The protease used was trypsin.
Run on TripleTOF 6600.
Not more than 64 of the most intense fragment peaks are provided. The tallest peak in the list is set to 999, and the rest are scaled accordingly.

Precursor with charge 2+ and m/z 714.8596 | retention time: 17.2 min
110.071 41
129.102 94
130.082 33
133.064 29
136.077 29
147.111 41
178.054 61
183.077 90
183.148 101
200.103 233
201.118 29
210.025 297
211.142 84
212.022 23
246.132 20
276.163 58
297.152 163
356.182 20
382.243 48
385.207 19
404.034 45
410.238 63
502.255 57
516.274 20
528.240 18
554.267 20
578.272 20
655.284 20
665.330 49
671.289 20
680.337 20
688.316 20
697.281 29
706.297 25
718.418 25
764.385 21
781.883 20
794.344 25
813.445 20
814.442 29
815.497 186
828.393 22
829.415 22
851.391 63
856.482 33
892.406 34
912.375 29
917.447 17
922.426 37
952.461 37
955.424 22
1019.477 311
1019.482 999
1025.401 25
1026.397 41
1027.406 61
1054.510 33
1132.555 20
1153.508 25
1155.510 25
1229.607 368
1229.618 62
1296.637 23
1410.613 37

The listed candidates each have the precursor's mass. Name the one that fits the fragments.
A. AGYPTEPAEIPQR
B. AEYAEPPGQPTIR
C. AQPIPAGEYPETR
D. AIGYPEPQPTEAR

Answer C: AQPIPAGEYPETR. Count of matched b and y ions: 0 for A, 0 for B, 12 for C and 1 for D.

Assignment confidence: firm, 99%
Annotated peaks: imm. Y = 136.077, b2-NH3 = 183.077, b2 = 200.103, y2 = 276.163, b3 = 297.152, a4 = 382.243, b4 = 410.238, y4 = 502.255, y5 = 665.330, b8 = 764.385, y7 = 851.391, y8 = 922.426, y9 = 1019.477, y10 = 1132.555, y11 = 1229.618